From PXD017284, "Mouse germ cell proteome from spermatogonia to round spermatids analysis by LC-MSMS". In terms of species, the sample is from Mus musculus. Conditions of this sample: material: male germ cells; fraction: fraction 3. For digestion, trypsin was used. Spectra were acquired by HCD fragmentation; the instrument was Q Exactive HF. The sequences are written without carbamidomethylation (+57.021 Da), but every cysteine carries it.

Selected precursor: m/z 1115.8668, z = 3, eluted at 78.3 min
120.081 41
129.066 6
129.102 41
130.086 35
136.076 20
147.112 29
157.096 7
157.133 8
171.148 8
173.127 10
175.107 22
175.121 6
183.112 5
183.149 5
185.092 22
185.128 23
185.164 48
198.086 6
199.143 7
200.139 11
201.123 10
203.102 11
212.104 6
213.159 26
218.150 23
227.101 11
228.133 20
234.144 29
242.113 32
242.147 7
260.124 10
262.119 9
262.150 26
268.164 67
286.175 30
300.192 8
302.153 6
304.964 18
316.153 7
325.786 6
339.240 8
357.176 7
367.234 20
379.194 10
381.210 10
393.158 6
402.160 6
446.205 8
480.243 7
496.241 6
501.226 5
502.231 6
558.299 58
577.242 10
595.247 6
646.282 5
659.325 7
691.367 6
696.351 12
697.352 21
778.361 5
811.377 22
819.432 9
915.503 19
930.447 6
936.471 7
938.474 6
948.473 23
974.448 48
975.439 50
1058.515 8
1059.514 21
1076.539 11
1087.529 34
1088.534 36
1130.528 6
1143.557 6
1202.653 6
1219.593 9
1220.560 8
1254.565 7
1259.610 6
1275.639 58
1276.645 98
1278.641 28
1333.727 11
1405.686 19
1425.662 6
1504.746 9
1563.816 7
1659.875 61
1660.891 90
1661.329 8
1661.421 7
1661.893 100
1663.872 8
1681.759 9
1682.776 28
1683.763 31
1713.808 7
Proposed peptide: LVSSSNAMENASHQASVQVESLQEQLNMVSK
Confidence: strong
Chemical formula: C137H229N41O52S2
Bond coverage: 14 of 30
From protein: Thyroid hormone receptor interactor 11 (Trip11, B2RY51)
Taxon: Mus musculus
Observed mass: 3344.579 Da
Fragment ions:
  147.112 y1
  234.144 y2
  691.367 y6
  819.432 y7
  948.473 y8
  1076.539 y9
  1276.645 y11
  1405.686 y12
  1504.746 y13
  1278.641 y23++
  213.159 b2
  300.192 b3
  659.325 b7
  1713.808 b17
  129.102 y1-H2O
  130.086 y1-NH3
  930.447 y8-H2O
  1058.515 y9-H2O
  1059.514 y9-NH3
  1259.610 y11-NH3
  936.471 y17-H2O++
  185.164 a2
  357.176 internal QVE
  402.160 internal ENAS